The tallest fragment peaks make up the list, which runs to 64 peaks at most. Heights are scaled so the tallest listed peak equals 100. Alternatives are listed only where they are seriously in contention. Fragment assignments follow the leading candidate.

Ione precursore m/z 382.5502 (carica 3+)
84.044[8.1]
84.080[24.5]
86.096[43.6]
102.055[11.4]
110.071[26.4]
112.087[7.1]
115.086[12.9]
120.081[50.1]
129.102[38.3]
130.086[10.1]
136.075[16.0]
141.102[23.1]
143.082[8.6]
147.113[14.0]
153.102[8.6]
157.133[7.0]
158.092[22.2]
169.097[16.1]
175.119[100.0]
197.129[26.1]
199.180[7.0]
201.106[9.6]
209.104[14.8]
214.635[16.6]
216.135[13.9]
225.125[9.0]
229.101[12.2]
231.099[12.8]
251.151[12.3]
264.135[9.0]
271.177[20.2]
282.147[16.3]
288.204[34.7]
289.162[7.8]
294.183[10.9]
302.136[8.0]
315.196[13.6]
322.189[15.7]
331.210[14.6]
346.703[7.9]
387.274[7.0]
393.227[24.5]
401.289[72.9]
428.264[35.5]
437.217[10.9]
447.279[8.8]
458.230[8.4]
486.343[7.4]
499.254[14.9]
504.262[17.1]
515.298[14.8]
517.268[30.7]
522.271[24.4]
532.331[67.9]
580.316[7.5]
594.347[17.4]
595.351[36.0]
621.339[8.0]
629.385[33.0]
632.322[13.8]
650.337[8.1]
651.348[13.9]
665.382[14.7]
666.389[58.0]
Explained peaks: 175.119 y1 +R | 288.204 y2 +L | 401.289 y3 +I | 532.331 y4 +M | 629.385 y5 +P | 315.196 y5++ | 216.135 b2 +SK | 517.268 b5 +TEA | 158.092 y1-NH3 | 271.177 y2-NH3 | 515.298 y4-NH3 | 499.254 b5-H2O | 302.136 int TEA | 84.044 E-H2O immonium | 84.080 K-NH3 immonium | 86.096 L/I immonium | 102.055 E immonium | 112.087 R-NH3 immonium
Candidate: SKTEAPMILR - very high
Monoisotopic mass: 1144.6274 Da | Error: +1.2 ppm | Share of listed intensity explained: 42% | Bonds covered: 6 of 9 | Protein: very-long-chain (3R)-3-hydroxyacyl-CoA dehydratase (TGME49_311290, A0A125YHT2) | Protein positions: 173-182 | Species: Toxoplasma gondii | Stretches of unproven order: S1-K2, T3-A5

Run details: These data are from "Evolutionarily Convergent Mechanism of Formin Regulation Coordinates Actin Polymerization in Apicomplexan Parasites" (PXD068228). Origin (species): Toxoplasma gondii ME49. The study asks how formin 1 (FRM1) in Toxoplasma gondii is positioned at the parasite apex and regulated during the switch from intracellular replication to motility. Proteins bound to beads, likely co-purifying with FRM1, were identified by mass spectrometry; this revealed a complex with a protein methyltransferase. Peptides were generated by digestion with trypsin. Spectrometer: Orbitrap Eclipse.